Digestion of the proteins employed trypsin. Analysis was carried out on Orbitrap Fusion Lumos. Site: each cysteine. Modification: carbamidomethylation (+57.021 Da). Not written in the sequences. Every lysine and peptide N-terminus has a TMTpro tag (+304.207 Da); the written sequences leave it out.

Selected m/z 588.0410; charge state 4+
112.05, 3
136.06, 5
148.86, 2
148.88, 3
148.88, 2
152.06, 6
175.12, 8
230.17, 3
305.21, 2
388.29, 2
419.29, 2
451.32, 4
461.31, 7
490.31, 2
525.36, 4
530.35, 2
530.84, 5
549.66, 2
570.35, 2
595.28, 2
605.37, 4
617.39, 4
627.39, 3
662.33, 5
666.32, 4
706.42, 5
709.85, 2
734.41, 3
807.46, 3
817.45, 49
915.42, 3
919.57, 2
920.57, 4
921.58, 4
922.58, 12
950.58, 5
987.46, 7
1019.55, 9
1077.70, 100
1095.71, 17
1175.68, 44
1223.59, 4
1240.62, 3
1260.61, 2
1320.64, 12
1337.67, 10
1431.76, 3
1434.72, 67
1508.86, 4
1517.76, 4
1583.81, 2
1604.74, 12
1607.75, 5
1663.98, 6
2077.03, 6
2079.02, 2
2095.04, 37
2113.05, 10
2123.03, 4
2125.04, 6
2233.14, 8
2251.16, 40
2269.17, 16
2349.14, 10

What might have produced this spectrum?
SGRET(ph)PPPRPSHAFGSER [99%]

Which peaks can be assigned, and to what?
ion	m/z
y_1	175.12
y_5	595.28
y_6	666.32
y_9	987.46
y_11	1240.62
y_12	1337.67
y_13	1434.72
b_3	605.37
b_4	734.41
b_5	915.42
y_11-NH3	1223.59
y_12-NH3	1320.64
y_14-H3PO4	1517.76
b_5-H3PO4	817.45
a_4	706.42
precursor	2349.14
cleaved tag	305.21

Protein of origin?
Paternally-expressed gene 3 protein (Peg3, Q3URU2), residues 21 to 38.

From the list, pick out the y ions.
y1, y5, y6, y9, y11, y12 and y13.

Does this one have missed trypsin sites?
1 left uncut: after R3.